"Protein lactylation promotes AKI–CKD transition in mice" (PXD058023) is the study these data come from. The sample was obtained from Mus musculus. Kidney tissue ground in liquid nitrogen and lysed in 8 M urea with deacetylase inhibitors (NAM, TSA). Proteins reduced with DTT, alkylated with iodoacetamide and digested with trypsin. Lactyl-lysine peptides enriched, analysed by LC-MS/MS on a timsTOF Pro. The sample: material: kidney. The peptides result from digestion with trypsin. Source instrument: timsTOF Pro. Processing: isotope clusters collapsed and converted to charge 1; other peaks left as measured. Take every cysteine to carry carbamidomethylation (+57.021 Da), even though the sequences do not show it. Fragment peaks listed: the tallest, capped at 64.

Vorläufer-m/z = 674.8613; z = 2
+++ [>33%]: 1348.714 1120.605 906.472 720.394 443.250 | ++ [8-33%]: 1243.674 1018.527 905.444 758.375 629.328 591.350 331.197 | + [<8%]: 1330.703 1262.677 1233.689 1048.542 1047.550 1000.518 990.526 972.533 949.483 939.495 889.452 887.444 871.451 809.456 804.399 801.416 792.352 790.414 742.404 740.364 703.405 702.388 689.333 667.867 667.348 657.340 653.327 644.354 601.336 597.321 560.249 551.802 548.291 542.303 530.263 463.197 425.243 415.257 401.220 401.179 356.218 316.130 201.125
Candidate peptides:
  DIK(hib)WEFIPSK [0.90]
Calculated mass: 1347.7075 Da
Precursor error: +0.4 ppm
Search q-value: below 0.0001
Protein: V-type proton ATPase catalytic subunit A (Atp6v1a, P50516)
Species: Mus musculus
Interpreted peaks:
201.125	a(2)
316.130	internal-WE
331.197	y(3)
401.220	internal-K(hib)W
415.257	a(3)
425.243	b(3)-H2O
443.250	b(3)
463.197	internal-WEF
530.263	internal-K(hib)WE
551.802	y(8)-H2O++
591.350	y(5)
601.336	a(4)
629.328	b(4)
702.388	y(6)-H2O
720.394	y(6)
740.364	b(5)-H2O
758.375	b(5)
889.452	y(7)-NH3
905.444	b(6)
906.472	y(7)
990.526	a(7)
1000.518	b(7)-H2O
1018.527	b(7)
1120.605	y(8)
1233.689	y(9)
1348.714	precursor